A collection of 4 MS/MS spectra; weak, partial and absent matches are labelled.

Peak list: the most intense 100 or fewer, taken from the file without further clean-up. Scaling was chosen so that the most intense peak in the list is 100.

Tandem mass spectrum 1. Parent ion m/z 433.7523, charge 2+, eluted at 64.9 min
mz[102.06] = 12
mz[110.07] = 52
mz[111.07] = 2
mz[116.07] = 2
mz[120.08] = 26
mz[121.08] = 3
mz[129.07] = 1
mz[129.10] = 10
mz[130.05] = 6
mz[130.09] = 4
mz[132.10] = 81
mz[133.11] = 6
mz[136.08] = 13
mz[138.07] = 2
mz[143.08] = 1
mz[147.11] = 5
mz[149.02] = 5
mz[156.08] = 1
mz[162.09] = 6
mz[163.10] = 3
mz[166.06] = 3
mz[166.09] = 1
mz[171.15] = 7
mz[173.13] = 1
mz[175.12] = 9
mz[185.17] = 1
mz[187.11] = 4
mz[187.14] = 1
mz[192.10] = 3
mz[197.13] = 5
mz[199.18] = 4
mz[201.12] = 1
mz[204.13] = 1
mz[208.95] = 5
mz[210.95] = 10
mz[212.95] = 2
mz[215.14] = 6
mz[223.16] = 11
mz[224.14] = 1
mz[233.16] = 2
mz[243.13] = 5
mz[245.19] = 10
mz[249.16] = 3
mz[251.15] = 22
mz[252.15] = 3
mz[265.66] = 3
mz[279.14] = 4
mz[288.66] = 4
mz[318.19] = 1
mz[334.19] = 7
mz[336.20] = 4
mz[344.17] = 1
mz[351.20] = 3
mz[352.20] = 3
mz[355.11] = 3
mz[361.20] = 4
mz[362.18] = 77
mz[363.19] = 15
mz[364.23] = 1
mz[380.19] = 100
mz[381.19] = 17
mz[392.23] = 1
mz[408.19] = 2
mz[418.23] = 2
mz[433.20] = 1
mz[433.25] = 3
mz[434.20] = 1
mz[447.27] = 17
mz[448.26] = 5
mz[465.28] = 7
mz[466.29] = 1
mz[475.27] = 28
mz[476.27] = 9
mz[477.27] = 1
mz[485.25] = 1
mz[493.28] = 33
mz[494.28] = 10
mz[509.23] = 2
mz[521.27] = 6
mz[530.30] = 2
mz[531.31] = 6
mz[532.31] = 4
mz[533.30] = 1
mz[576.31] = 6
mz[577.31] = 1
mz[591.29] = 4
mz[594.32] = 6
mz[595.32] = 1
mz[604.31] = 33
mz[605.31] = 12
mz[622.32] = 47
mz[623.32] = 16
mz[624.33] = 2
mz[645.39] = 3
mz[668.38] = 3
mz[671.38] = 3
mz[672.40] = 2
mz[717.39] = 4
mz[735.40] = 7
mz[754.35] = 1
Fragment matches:
132.10: y1
245.19: y2
243.13: b2
380.19: b3
493.28: b4
622.32: b5
735.40: b6
362.18: b3-H2O
475.27: b4-H2O
604.31: b5-H2O
717.39: b6-H2O
102.06: a1
215.14: a2
352.20: a3
465.28: a4
594.32: a5
223.16: IH-CO internal
251.15: IH internal
364.23: IHI internal
110.07: imm. H
111.07: imm. H isotope
133.11: y1 isotope
252.15: IH internal isotope
363.19: b3-H2O isotope
381.19: b3 isotope
466.29: a4 isotope
476.27: b4-H2O isotope
477.27: b4-H2O 2nd isotope
494.28: b4 isotope
595.32: a5 isotope
605.31: b5-H2O isotope
623.32: b5 isotope
624.33: b5 2nd isotope
Proposed sequence: EIHIELI, good

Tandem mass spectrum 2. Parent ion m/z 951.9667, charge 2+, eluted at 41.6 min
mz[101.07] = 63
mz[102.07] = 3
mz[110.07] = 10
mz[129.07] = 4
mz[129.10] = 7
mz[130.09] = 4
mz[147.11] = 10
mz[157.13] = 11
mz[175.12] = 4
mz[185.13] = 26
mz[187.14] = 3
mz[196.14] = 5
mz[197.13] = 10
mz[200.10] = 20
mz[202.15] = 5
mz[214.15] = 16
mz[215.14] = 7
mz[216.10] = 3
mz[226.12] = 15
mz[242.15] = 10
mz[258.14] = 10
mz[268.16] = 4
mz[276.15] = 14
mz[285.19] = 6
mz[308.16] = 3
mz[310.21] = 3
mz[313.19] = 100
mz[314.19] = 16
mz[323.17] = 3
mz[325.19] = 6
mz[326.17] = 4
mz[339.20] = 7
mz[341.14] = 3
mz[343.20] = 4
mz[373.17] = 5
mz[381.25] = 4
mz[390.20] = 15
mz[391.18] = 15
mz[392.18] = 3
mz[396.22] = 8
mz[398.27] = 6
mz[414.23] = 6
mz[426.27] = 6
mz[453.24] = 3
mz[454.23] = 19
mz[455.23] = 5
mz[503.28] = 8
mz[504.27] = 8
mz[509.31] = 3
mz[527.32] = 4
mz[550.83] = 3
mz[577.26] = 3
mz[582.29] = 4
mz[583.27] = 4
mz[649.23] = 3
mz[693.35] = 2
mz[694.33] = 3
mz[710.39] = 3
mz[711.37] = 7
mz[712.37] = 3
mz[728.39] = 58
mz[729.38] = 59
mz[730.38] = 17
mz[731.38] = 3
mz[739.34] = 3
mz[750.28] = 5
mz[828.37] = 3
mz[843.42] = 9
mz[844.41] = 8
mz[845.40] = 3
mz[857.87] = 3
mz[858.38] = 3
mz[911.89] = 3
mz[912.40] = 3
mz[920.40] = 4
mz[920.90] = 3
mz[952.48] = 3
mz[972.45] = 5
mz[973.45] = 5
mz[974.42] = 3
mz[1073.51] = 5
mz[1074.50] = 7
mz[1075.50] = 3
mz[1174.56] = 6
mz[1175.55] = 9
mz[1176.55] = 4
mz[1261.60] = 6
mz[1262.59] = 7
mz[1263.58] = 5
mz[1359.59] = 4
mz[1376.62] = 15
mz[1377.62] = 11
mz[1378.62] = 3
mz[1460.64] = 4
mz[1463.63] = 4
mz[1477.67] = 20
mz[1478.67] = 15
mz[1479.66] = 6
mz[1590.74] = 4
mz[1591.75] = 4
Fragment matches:
147.11: y1
276.15: y2
391.18: y3
504.27: y4
729.38: y6
844.41: y7
973.45: y8
1074.50: y9
1175.55: y10
1262.59: y11
1376.62: y12
1477.67: y13
739.34: y13++
1590.74: y14
185.13: b2
313.19: b3
426.27: b4
527.32: b5
728.39: b7
1174.56: b11
129.10: y1-H2O
130.09: y1-NH3
258.14: y2-H2O
373.17: y3-H2O
1359.59: y12-NH3
1460.64: y13-NH3
509.31: b5-H2O
710.39: b7-H2O
711.37: b7-NH3
157.13: a2
285.19: a3
398.27: a4
187.14: IT-CO internal
197.13: IT-H2O internal
200.10: AQ internal
214.15: QI-CO internal
215.14: IT internal
216.10: TN internal
226.12: PQ internal
242.15: QI internal
325.19: QIT-H2O internal
339.20: PQI internal
341.14: DPQ internal
343.20: QIT internal
414.23: AQIT internal
454.23: DPQI internal
583.27: PQIN[Deamidated]E internal
101.07: imm. Q
102.07: imm. Q isotope
314.19: b3 isotope
392.18: y3 isotope
455.23: DPQI internal isotope
730.38: y6 isotope
1075.50: y9 isotope
1176.55: y10 isotope
1263.58: y11 isotope
1377.62: y12 isotope
1378.62: y12 2nd isotope
1478.67: y13 isotope
1479.66: y13 2nd isotope
Proposed sequence: IAQITNSTTEDPQIN[Deamidated]EK, fair; alternatively IAQITN[Deamidated]STTEDPQINEK, speculative; alternatively IAQITNSTTEDPQ[Deamidated]INEK, speculative
The fragments leave the site open.

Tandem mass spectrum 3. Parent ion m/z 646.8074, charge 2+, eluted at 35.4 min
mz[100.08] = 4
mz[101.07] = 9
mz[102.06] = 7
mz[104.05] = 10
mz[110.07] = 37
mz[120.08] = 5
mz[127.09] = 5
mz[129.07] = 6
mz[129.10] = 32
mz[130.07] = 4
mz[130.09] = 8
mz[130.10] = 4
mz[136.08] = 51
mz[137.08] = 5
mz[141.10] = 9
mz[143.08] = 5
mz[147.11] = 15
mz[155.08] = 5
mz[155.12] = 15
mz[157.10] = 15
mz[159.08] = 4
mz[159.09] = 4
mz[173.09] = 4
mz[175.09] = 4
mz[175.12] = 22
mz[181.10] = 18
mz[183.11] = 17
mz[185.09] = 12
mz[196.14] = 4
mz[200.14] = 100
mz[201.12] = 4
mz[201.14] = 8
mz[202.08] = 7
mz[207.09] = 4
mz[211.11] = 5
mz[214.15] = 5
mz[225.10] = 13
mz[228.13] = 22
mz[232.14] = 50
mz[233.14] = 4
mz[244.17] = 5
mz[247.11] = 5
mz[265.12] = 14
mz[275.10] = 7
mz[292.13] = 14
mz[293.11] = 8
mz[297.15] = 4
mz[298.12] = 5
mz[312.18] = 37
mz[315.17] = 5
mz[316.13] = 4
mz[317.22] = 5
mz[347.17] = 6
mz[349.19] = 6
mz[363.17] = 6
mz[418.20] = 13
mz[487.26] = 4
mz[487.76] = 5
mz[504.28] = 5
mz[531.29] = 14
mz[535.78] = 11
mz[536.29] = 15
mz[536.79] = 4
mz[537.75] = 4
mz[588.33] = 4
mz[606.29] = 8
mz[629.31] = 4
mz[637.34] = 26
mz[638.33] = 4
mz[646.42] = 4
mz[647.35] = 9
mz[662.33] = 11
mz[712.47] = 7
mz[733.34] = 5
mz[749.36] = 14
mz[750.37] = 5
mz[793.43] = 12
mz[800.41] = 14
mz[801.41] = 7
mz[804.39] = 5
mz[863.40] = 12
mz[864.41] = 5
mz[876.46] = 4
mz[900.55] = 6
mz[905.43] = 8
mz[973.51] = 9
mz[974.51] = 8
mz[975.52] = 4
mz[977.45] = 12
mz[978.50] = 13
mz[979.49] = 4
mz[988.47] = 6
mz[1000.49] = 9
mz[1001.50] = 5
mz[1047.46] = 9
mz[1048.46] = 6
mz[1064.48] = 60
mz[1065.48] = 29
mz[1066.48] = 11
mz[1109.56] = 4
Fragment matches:
147.11: y1
317.22: y3
588.33: y6
800.41: y8
1000.49: y10
292.13: b2
363.17: b3
129.10: y1-H2O
130.09: y1-NH3
275.10: b2-NH3
101.07: imm. Q
102.06: imm. E
136.08: imm. Y
137.08: imm. Y isotope
801.41: y8 isotope
1001.50: y10 isotope
Proposed sequence: YQAEPDAAEGLK picked at isotope +1, fair

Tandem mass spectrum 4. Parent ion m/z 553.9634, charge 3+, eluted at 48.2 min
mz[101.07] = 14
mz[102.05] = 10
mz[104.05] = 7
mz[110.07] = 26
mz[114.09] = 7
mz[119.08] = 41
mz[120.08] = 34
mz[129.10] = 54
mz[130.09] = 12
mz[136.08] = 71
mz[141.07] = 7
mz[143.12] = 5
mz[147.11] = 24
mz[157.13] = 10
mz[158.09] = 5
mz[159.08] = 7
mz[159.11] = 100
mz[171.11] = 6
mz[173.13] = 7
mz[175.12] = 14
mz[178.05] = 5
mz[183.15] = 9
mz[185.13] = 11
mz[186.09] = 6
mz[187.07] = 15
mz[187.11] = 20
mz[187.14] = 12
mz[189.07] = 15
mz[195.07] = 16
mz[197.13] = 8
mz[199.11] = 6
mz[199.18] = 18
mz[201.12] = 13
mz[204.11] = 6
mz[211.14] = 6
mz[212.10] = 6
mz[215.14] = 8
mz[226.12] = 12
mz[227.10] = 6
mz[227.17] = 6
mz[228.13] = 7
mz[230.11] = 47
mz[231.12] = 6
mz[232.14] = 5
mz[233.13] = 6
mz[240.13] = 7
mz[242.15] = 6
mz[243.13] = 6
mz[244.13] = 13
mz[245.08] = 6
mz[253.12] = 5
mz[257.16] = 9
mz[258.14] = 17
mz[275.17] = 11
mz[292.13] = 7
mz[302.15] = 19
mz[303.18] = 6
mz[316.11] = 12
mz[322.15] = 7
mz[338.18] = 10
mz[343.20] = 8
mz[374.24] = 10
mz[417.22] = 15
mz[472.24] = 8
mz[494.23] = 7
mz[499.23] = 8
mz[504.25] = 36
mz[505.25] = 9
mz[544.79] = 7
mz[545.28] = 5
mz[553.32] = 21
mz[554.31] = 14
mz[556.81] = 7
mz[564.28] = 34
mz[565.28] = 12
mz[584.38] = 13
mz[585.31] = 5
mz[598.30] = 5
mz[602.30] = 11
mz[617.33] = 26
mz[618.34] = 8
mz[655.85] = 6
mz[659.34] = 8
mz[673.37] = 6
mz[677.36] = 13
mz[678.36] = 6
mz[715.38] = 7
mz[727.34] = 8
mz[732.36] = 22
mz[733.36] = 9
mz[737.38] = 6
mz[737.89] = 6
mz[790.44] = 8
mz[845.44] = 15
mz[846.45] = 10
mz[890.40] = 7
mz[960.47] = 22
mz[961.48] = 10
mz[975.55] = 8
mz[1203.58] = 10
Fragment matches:
175.12: y1
232.14: y2
303.18: y3
417.22: y4
504.25: y5
617.33: y6
732.36: y7
845.44: y8
960.47: y9
544.79: y10++
1203.58: y11
602.30: y11++
715.38: y13++
230.11: b2
343.20: b3
158.09: y1-NH3
212.10: b2-H2O
472.24: IDKD internal
101.07: imm. Q
231.12: b2 isotope
505.25: y5 isotope
618.34: y6 isotope
733.36: y7 isotope
846.45: y8 isotope
961.48: y9 isotope
Proposed sequence: TQIIDKDLDLSNAGR picked at isotope +1, firm

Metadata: Organism(s): Drosophila melanogaster. Protease used: trypsin. Instrument: Q Exactive; fragmentation: HCD.